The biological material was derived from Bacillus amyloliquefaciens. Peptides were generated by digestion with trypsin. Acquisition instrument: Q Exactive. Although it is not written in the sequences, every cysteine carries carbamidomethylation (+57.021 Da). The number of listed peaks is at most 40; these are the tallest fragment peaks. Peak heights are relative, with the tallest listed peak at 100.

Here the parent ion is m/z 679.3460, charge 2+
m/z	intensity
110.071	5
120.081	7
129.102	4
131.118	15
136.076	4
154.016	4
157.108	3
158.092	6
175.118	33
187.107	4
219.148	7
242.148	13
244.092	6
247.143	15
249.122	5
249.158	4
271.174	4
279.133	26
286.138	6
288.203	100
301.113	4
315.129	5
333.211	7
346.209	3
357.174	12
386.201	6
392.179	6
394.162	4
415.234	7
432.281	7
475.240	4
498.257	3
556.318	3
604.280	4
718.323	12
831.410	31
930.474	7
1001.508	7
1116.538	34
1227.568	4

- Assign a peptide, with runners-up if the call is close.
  {"IQDAVLNEYHR": "firm, 99%"}

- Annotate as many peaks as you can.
  y1 (175.118) | y3 (475.240) | y4 (604.280) | y5 (718.323) | y6 (831.410) | y7 (930.474) | y8 (1001.508) | y9 (1116.538) | b2 (242.148) | b3 (357.174) | y1-H2O (157.108) | y1-NH3 (158.092) | y10-NH3 (1227.568) | internal DAV (286.138) | internal QDA (315.129) | imm(H) (110.071) | imm(Y) (136.076)

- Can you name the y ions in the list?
  y1, y3, y4, y5, y6, y7, y8 and y9.

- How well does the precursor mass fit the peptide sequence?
  A theoretical m/z of 679.3466 puts the error at -0.9 ppm.

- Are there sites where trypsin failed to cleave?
  No, none.

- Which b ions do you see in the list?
  b2 and b3.